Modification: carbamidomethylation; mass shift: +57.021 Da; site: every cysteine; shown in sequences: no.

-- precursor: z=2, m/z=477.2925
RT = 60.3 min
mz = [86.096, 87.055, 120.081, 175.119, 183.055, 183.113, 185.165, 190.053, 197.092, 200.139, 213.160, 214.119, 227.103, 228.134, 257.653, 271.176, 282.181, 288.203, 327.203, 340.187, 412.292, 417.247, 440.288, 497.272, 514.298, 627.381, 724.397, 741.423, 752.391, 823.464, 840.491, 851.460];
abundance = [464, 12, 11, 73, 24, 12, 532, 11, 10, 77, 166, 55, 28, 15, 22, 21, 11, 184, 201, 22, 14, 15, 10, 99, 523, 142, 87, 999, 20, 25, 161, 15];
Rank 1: IVNLPEIR
Estimated confidence: 99%
Modifications: none
Formula: C43H76N12O12
Intensity explained: 97%
Bond coverage: 7 of 7
Precursor neutral mass: 952.570 Da
Fragment matches: 741.423 is y_6 | 185.165 is a_2 | 514.298 is y_4 | 86.096 is Imm-L/I | 327.203 is b_3 | 288.203 is y_2 | 213.160 is b_2 | 840.491 is y_7 | 627.381 is y_5 | 497.272 is y_4-NH3 | 724.397 is y_6-NH3 | 200.139 is internal NL-CO | 175.119 is y_1 | 214.119 is internal VN | 227.103 is internal PE | 823.464 is y_7-NH3 | 257.653 is y_4(2+) | 340.187 is internal LPE | 271.176 is y_2-NH3 | 417.247 is y_3 | 228.134 is internal NL | 412.292 is a_4 | 87.055 is Imm-N | 440.288 is b_4

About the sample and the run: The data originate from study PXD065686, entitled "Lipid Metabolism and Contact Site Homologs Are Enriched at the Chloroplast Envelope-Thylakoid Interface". The sample derives from Lathyrus oleraceus. The study asks how lipids move from the chloroplast envelope to the thylakoid membrane, testing for direct membrane contacts. Pea chloroplast membranes were split into inner envelope and thylakoid fractions and then separated on continuous sucrose gradients. Serial gradient fractions were profiled by proteomics to find proteins enriched in an intermediate-density membrane population. Experimental condition: material: chloroplast membrane fraction; extract: sucrose gradient membrane fraction, in-gel tryptic digest. Protease used: trypsin. Mass spectrometer: Orbitrap Eclipse.